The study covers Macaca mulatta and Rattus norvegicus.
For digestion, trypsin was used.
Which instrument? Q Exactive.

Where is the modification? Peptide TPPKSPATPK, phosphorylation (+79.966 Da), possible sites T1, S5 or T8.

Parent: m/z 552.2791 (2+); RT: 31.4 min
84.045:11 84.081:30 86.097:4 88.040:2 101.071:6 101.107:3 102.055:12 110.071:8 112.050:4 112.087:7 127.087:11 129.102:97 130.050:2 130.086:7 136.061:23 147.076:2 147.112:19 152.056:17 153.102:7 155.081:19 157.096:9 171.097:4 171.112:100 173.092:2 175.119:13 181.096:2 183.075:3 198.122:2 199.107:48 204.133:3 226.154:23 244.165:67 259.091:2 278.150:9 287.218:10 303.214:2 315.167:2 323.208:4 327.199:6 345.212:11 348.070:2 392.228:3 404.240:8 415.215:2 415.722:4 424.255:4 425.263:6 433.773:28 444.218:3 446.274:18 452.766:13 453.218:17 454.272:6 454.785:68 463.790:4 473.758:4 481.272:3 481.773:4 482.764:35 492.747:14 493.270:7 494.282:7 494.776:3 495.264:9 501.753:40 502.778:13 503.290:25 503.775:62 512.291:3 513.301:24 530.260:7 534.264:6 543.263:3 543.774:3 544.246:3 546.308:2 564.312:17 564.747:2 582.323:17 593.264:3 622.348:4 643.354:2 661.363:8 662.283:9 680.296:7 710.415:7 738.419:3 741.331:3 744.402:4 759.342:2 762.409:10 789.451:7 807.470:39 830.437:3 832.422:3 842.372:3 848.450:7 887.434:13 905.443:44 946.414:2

On the basis of y3 at 345.212, y5 at 513.301 and b7 at 759.342, the site that fits is S5, not T8. A modification at S5 accounts for b2 at 199.107, y9^2 at 501.753 and y8 at 905.443, whereas one at T1 does not. The location is S5: TPPKS(ph)PATPK.

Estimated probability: 0.99
Peak labels: 147.112 is y1 +K, 244.165 is y2 +P, 345.212 is y3 +T, 513.301 is y5 +PA, 680.296 is y6 +S(ph), 905.443 is y8 +PK, 501.753 is y9^2 +P, 199.107 is b2 +TP, 424.255 is b4 +PK, 759.342 is b7 +S(ph)PA, 129.102 is y1-18, 130.086 is y1-17, 226.154 is y2-18, 327.199 is y3-18, 582.323 is y6-98, 662.283 is y6-18, 710.415 is y7-98, 807.470 is y8-98, 887.434 is y8-18, 404.240 is y8-98^2, 444.218 is y8-18^2, 452.766 is y9-98^2, 492.747 is y9-18^2, 181.096 is b2-18, 278.150 is b3-18, 493.270 is b5-98, 661.363 is b7-98, 741.331 is b7-18, 762.409 is b8-98, 842.372 is b8-18, 171.112 is a2, 503.290 is precursor-98^2, 155.081 is int. AT-18, 173.092 is int. AT, 323.208 is int. PPK, 84.081 is immonium K-17, 101.107 is immonium K